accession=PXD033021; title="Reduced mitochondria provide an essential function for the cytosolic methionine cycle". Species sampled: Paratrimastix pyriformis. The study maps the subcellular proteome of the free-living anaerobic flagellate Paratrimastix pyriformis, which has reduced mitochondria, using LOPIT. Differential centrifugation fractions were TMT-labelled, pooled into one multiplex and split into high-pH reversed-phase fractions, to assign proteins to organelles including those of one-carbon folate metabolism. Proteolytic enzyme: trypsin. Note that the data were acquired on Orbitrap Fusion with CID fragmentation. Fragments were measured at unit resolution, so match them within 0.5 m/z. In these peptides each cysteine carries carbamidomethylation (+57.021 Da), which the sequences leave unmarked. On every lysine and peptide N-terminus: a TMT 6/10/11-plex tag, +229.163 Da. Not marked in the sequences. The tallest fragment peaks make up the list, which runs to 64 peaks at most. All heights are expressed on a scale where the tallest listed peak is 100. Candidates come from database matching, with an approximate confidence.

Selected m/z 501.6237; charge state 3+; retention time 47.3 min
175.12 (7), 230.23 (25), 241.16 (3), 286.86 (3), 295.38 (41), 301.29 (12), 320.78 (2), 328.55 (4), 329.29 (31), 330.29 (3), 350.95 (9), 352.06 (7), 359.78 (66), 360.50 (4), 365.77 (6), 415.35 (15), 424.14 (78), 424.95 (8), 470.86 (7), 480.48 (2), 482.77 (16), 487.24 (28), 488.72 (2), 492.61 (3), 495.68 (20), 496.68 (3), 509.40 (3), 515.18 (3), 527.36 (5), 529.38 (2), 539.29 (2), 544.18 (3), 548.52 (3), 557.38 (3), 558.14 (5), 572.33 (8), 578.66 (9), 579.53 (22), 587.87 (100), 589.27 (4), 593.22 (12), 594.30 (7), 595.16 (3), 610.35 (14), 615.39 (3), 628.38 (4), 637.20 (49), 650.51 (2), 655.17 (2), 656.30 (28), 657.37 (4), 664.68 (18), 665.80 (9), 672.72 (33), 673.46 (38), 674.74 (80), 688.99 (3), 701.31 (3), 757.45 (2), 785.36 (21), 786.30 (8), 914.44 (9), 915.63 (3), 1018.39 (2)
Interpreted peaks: 175.12 = y1 +R, 589.27 = y3 +GK, 295.38 = y3 2+, 359.78 = y4 2+ +E, 424.14 = y5 2+ +E, 488.72 = y6 2+ +E, 539.29 = y7 2+ +T, 587.87 = y8 2+ +P, 329.29 = b1 +V, 527.36 = b3 +PT, 656.30 = b4 +E, 785.36 = b5 +E, 914.44 = b6 +E, 664.68 = b8 2+ +GK, 572.33 = y3-NH3, 350.95 = y4-H2O 2+, 415.35 = y5-H2O 2+, 301.29 = a1, 495.68 = parent-H2O 3+, 657.37 = b4 iso1, 786.30 = b5 iso1, 915.63 = b6 iso1
Likeliest peptide: VPTEEEGKR
Conf.: 99%
Close rivals: -
Elemental formula: C59[13C]8H113N15[15N]2O21 | Calculated monoisotopic mass: 1501.8506 Da | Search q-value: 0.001 | Observed mass: 1501.849 Da